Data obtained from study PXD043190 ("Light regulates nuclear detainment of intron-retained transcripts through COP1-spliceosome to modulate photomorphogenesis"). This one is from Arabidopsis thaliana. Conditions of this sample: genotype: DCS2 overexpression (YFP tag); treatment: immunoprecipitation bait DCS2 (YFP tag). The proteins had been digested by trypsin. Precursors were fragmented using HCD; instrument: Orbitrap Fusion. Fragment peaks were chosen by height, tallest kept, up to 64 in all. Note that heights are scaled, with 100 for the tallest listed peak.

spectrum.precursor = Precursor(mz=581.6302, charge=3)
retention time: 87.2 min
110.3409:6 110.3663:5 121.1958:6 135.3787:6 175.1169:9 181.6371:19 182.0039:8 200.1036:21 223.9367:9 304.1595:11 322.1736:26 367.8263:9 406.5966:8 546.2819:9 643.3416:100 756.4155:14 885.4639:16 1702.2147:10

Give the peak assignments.
175.1169 y1; 200.1036 b2; 304.1595 y2; 322.1736 y5++; 546.2819 y4; 643.3416 y5; 756.4155 y6; 885.4639 y7

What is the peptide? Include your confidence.
AQVESELTELPLEER - 0.99

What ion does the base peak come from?
The peak at m/z 643.3416 belongs to y5, i.e. the last 5 residues (PLEER), charge 1+.

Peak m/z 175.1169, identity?
That's y1 at m/z 175.1169, in other words the last residue (R), charge 1+.